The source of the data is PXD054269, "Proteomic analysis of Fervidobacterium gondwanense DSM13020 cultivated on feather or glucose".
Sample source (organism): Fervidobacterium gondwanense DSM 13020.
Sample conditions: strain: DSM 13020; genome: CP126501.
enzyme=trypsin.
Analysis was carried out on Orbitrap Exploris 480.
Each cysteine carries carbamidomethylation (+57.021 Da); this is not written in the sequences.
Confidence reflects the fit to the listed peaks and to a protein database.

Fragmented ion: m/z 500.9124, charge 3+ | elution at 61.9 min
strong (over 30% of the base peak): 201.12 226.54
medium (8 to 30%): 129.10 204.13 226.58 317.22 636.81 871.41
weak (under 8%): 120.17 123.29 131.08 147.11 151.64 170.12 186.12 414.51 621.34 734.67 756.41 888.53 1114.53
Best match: DLSADKDYFELGK
Certainty: confident, 99%
Elemental formula: C67H101N15O24; Monoisotopic mass: 1499.7144 Da; Bonds covered: 7 of 12; From protein: Carbohydrate ABC transporter substrate-binding protein, CUT1 family (SAMN02745226_00049, A0A1M7RR52); Taxon: Fervidobacterium gondwanense; Precursor neutral mass: 1499.715 Da
Ion assignments: [(147.11, "y1"), (204.13, "y2"), (317.22, "y3"), (756.41, "y6"), (871.41, "y7"), (1114.53, "y9"), (636.81, "y11²⁺"), (129.10, "y1-H2O"), (186.12, "y2-H2O"), (201.12, "a2")]